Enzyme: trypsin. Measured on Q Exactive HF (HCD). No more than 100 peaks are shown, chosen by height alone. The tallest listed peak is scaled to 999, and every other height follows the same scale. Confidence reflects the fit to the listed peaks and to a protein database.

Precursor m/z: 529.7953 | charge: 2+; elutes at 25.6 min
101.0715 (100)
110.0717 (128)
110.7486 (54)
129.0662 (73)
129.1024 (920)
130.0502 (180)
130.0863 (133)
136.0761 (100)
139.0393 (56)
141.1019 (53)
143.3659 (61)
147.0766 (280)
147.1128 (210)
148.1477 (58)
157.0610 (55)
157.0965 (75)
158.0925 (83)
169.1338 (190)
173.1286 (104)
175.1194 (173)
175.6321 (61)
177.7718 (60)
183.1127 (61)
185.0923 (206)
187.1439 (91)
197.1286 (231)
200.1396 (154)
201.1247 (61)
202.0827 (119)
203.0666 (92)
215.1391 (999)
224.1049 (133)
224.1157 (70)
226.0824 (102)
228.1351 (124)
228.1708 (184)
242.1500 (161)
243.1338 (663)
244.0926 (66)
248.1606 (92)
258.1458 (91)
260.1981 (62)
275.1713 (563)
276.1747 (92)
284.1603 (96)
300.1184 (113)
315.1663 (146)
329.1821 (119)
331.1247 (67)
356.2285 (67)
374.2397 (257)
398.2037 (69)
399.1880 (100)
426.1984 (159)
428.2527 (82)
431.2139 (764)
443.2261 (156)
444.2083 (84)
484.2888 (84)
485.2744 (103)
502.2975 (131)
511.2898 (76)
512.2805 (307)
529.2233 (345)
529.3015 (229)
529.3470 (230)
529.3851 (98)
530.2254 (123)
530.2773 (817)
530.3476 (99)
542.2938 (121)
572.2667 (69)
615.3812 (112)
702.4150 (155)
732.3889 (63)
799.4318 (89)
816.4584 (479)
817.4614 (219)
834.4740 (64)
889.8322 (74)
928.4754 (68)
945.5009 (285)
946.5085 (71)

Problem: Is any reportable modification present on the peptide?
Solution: Nope.

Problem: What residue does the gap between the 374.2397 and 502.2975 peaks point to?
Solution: The separation is 128.0578, consistent with glutamine (Q) at residue mass 128.0586.

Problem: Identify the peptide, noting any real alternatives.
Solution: IENSLQVKQ
Certainty: high, 99%

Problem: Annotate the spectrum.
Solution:
147.08,y1
275.17,y2
374.24,y3
502.30,y4
615.38,y5
702.42,y6
816.46,y7
945.50,y8
243.13,b2
444.21,b4
129.07,y1-H2O
130.05,y1-NH3
258.15,y2-NH3
356.23,y3-H2O
484.29,y4-H2O
485.27,y4-NH3
799.43,y7-NH3
928.48,y8-NH3
426.20,b4-H2O
215.14,a2
329.18,a3
315.17,internal-NSL
331.12,internal-ENS
428.25,internal-SLQV
443.23,internal-NSLQ
101.07,Q immonium
276.17,y2 iso1
817.46,y7 iso1
946.51,y8 iso1

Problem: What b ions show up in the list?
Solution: b2 and b4.

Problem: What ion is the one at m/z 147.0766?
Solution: That peak, m/z 147.0766, is y1: the last residue (Q), charge 1+.

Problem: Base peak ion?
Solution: Identity of m/z 215.1391: a2 - the first 2 residues (IE), charge 1+, minus CO.

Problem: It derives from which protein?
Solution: Thioredoxin Y2, chloroplastic (At1g43560, Q8L7S9, Arabidopsis thaliana), residues 159 to 167; it is shared, with other genes numbering 2.